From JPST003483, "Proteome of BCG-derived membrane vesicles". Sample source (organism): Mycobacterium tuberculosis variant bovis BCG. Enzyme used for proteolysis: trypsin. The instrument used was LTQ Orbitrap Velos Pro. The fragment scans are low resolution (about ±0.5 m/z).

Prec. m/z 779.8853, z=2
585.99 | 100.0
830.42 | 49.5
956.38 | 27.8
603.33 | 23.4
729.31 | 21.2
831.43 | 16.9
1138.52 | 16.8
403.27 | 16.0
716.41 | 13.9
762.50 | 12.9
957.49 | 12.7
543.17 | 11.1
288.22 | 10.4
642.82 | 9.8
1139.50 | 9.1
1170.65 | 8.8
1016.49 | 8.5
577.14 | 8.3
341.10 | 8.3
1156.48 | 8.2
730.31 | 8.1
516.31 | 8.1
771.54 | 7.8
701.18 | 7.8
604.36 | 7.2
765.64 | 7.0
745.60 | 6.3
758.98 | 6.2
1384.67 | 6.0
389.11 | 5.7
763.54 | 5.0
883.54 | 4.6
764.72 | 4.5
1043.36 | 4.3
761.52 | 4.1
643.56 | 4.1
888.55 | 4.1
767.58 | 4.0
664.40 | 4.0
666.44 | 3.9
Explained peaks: 585.99 y10++, 830.42 y7, 956.38 b8, 603.33 y5, 729.31 b6, 831.43 y7 M+1, 1138.52 b10-H2O, 403.27 y3, 716.41 y6, 957.49 b8 M+1, 543.17 b5, 288.22 y2, 642.82 y11++, 1170.65 y10, 1016.49 y8, 1156.48 b10, 730.31 b6 M+1, 516.31 y4, 604.36 y5 M+1, 1384.67 b12, 389.11 b3, 1043.36 b9
Best match: [Gln->pyro-Glu]-QYNPGWNLSIDLR
Reliability: 0.99
Modified residues: cyclisation to pyroglutamate on the N-terminus | Molecular formula: C71H103N19O21 | Calculated monoisotopic mass: 1557.7576 Da | Matched intensity: 78%